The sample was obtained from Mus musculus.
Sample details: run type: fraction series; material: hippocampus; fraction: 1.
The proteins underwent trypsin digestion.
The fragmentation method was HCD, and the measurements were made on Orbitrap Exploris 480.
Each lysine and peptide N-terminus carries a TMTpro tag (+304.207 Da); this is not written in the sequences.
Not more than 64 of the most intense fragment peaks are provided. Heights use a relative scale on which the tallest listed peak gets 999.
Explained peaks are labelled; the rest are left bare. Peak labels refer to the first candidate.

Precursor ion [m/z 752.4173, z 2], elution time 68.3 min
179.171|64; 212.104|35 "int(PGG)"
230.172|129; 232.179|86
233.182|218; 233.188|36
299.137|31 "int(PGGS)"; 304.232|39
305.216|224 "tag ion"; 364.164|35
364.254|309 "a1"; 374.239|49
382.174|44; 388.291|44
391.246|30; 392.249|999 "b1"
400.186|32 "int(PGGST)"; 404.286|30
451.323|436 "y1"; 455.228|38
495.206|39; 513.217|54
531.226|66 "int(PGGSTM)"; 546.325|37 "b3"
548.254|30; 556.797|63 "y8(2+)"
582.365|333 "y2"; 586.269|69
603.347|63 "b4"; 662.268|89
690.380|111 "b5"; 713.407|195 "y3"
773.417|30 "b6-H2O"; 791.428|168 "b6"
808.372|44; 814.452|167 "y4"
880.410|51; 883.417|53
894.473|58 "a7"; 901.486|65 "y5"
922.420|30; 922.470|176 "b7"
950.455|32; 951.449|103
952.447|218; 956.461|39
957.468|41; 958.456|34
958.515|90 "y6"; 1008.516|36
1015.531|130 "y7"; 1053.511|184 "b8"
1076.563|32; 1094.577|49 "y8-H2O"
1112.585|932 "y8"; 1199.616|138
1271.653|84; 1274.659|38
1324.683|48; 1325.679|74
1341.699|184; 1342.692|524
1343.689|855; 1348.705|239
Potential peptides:
#1 SPGGSTMMK: 99%
PTMs: only the fixed ones
Chemical formula: C51[13C]14H112N12[15N]4O19S2
Calculated mass: 1502.8082 Da
Precursor mass error: +7.9 ppm
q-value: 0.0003
Protein: Paralemmin-1 (Palm, Q9Z0P4)
Residues: 157-165
Organism: Mus musculus
Observed mass: 1502.820 Da
Order taken from the database: none